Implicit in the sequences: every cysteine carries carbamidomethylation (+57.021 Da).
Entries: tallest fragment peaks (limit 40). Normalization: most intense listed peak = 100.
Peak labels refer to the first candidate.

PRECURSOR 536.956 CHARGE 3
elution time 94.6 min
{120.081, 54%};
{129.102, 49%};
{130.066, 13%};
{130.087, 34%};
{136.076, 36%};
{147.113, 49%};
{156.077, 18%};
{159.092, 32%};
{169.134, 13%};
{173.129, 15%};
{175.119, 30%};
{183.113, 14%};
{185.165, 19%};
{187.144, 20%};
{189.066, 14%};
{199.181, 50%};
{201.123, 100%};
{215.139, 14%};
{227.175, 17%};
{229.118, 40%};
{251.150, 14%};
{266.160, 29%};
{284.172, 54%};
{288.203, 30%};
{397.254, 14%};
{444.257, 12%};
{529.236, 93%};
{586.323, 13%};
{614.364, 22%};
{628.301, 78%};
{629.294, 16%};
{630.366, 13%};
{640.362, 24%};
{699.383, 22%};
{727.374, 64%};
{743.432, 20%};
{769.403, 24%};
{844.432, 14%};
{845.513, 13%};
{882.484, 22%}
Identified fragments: 529.236 -> b4, 628.301 -> b5, 727.374 -> b6, 284.172 -> y2, 147.113 -> y1, 129.102 -> y1-18, 130.087 -> y1-17, 159.092 -> Imm-W, 266.160 -> y2-18, 640.362 -> y5, 769.403 -> y6, 882.484 -> y7, 699.383 -> a6, 397.254 -> y3
Leading candidate: RQEDVVIEGWLHK
Confidence in the match: 0.99
Mods: none; Calculated monoisotopic mass: 1607.8420 Da; Protein: Serine/threonine-protein kinase akt-1 (akt-1, Q17941); Neutral mass: 1607.846 Da; Residues the ladder does not order: R1-D4, G9-W10

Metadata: Species listed for the study: Caenorhabditis elegans and Homo sapiens. Protease used: trypsin. Fragmentation was carried out by HCD, with Q Exactive HF as the instrument.